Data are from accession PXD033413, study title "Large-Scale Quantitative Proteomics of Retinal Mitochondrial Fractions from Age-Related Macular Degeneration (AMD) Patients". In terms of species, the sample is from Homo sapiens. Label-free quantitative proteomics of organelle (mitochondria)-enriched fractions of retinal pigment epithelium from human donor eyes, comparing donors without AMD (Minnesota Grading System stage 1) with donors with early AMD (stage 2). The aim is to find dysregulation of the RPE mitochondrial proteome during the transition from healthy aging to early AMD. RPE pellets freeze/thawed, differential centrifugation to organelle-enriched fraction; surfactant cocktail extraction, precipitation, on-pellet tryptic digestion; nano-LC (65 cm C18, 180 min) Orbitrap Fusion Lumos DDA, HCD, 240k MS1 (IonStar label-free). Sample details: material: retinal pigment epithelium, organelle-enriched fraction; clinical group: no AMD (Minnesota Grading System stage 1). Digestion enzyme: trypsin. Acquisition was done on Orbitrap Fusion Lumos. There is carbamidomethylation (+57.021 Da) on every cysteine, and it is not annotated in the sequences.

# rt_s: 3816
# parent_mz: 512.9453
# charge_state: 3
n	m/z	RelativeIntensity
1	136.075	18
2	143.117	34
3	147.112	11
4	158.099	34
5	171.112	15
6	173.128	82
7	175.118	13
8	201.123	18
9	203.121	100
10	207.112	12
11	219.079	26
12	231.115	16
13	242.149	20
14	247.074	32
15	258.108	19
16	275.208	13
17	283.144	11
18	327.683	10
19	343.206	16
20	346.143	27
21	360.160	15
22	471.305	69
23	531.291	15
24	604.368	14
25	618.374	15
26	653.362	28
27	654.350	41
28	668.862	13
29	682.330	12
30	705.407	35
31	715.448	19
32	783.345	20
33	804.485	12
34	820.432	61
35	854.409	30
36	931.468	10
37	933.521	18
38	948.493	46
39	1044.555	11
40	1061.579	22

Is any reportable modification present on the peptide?
No, none to report.

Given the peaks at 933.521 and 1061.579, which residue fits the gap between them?
Subtraction gives 128.058, which matches the residue mass of glutamine (Q) (128.059).

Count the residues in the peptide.
14 residues.

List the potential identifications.
SLAGFQESILTDKK - near certain

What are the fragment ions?
y1 (147.112), a2 (173.128), b2 (201.123), internal-LAG (242.149), y2 (275.208), y9++ (531.291), y5 (604.368), y12++ (668.862), y7 (804.485), y8 (933.521), y9-NH3 (1044.555), y9 (1061.579)

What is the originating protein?
Conserved oligomeric Golgi complex subunit 7 (COG7, P83436), residues 509 to 522.